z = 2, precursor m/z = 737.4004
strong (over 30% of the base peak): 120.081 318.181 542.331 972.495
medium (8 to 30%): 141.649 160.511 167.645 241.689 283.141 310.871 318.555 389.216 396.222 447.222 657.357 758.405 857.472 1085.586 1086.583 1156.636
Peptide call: GLFALDVTDPANIK (99%)
PTMs: none
Elemental formula: C67H108N16O21
Calculated monoisotopic mass: 1472.7875 Da
Error: -0.8 ppm
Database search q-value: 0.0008
Protein match: Type IV pilus biogenesis factor PilY1 (pilY1, Q9HVM8)
Residues: 756-769
Species: Pseudomonas aeruginosa
Neutral mass: 1472.786 Da
Peaks accounted for:
| m/z | ion |
|---|---|
| 120.081 | imm. F |
| 283.141 | int PAN |
| 318.181 | b3 |
| 389.216 | b4 |
| 396.222 | int PANI |
| 447.222 | int FALD |
| 542.331 | y5 |
| 657.357 | y6 |
| 758.405 | y7 |
| 857.472 | y8 |
| 972.495 | y9 |
| 1085.586 | y10 |
| 1086.583 | y10 isotope |
| 1156.636 | y11 |

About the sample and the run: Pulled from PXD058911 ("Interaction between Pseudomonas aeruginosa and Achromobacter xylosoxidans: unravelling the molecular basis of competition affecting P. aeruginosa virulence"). The study covers Pseudomonas aeruginosa and Achromobacter xylosoxidans. Digestion was done with trypsin. Data acquired on Q Exactive HF.